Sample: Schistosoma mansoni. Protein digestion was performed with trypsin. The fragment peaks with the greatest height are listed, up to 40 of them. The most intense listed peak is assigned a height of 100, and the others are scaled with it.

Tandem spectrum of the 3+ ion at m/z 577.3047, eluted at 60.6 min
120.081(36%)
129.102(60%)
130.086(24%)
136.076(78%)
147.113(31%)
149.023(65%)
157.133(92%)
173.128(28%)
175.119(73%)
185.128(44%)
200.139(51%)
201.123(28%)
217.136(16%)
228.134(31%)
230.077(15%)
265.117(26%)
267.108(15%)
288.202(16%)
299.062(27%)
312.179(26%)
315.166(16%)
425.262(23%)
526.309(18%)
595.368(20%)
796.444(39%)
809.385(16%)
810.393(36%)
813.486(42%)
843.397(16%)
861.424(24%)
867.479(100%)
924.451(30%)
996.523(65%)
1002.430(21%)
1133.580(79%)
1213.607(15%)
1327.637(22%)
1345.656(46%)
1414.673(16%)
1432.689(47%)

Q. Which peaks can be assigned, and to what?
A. y1 +R (175.12), y2 +H (312.18), y3 +I (425.26), y5 +GL (595.37), y7 +SN (796.44), y8 +A (867.48), y9 +E (996.52), y10 +H (1133.58), y12 +PD (1345.66), y13 +S (1432.69), b2 +AL (185.13), y12-H2O (1327.64), y13-H2O (1414.67), a2 (157.13), internal LS-CO (173.13), internal LS (201.12), internal HE (267.11)

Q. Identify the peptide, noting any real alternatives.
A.
1. ALLSPDHEASNGLIHR (99%)